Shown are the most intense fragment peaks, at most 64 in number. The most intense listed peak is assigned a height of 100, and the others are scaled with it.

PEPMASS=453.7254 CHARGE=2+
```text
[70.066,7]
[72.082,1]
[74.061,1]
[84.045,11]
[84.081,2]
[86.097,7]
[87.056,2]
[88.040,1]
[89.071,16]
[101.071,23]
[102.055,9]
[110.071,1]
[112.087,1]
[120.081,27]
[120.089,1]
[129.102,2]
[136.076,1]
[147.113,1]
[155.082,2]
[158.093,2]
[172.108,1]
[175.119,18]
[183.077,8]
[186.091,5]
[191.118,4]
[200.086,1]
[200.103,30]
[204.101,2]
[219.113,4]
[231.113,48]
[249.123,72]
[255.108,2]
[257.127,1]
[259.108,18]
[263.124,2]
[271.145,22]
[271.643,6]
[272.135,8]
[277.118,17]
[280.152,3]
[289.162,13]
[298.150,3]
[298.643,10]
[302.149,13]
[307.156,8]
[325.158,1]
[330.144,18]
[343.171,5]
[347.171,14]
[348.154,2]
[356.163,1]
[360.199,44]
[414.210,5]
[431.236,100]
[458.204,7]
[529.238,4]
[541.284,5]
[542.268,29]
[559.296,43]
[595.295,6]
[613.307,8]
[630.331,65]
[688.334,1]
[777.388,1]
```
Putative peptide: EFAQAANR
Posterior probability: 99%
Modified residues: none
Calculated monoisotopic mass: 905.4355 Da
Protein's organism: Giardia intestinalis
Observed mass: 905.436 Da
Stretches of unproven order: E1-F2
Fragment matches:
```text
[70.066,7] = ?
[72.082,1] = ?
[74.061,1] = ?
[84.045,11] = immonium E-H2O
[84.081,2] = ?
[86.097,7] = ?
[87.056,2] = immonium N
[88.040,1] = ?
[89.071,16] = ?
[101.071,23] = immonium Q
[102.055,9] = a1
[110.071,1] = ?
[112.087,1] = immonium R-NH3
[120.081,27] = immonium F
[120.089,1] = ?
[129.102,2] = ?
[136.076,1] = ?
[147.113,1] = ?
[155.082,2] = ?
[158.093,2] = y1-NH3
[172.108,1] = internal-AQ-CO
[175.119,18] = y1
[183.077,8] = ?
[186.091,5] = ?
[191.118,4] = internal-FA-CO
[200.086,1] = ?
[200.103,30] = internal-AQ
[204.101,2] = ?
[219.113,4] = internal-FA
[231.113,48] = ?
[249.123,72] = a2
[255.108,2] = ?
[257.127,1] = ?
[259.108,18] = b2-H2O
[263.124,2] = ?
[271.145,22] = ?
[271.643,6] = ?
[272.135,8] = y2-NH3
[277.118,17] = b2
[280.152,3] = y5++
[289.162,13] = y2
[298.150,3] = ?
[298.643,10] = ?
[302.149,13] = ?
[307.156,8] = y6-NH3++
[325.158,1] = ?
[330.144,18] = b3-H2O
[343.171,5] = y3-NH3
[347.171,14] = internal-FAQ
[348.154,2] = b3
[356.163,1] = ?
[360.199,44] = y3
[414.210,5] = y4-NH3
[431.236,100] = y4
[458.204,7] = b4-H2O
[529.238,4] = b5-H2O
[541.284,5] = ?
[542.268,29] = y5-NH3
[559.296,43] = y5
[595.295,6] = ?
[613.307,8] = y6-NH3
[630.331,65] = y6
[688.334,1] = ?
[777.388,1] = ?
```

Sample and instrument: Derived from Giardia lamblia ATCC 50803. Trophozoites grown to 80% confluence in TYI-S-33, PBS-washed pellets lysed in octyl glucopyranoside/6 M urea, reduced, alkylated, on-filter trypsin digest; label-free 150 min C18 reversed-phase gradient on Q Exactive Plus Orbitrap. Sample details: material: trophozoite cells; medium: TYI-S-33; strain: WB-C6; genotype: parental, metronidazole sensitive. The digesting enzyme was trypsin. MS/MS on Q Exactive Plus, fragmentation by HCD.